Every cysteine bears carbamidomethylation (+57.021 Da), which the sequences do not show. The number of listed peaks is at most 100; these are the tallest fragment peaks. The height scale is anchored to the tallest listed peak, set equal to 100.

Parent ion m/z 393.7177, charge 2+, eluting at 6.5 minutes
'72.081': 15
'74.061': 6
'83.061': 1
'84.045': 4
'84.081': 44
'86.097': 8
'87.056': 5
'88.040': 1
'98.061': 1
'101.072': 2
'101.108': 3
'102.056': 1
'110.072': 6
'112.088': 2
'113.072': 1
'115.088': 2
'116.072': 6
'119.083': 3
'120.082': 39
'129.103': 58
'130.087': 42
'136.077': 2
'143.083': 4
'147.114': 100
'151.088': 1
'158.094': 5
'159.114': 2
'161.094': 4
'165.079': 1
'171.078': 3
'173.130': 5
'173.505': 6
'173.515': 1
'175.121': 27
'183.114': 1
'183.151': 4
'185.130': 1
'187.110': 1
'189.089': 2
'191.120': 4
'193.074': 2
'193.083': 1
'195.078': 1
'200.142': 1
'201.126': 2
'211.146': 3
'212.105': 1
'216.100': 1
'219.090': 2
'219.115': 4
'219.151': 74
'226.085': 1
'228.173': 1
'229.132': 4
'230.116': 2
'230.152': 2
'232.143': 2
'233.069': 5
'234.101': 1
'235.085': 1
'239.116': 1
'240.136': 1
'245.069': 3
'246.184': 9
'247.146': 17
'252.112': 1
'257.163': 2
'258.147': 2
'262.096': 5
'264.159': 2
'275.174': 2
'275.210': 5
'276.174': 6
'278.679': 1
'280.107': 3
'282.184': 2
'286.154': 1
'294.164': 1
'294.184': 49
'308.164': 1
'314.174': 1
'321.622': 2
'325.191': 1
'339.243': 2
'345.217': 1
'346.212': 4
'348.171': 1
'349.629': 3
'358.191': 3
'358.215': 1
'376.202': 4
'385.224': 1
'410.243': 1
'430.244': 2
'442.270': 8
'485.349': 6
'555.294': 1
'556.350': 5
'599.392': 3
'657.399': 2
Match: SVRPDGR (0.70)
Explained peaks: y1 +R 175.12, y2 +G 232.14, b2 +SV 187.11, b5 +RPD 555.29, y1-NH3 158.09, a2 159.11, Imm-V 72.08, Imm-D 88.04, Imm-R-NH3 112.09

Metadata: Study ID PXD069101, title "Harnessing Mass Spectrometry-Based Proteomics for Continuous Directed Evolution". Species of origin: Saccharomyces cerevisiae. Protein digestion was performed with trypsin. MS2 fragmentation method: HCD.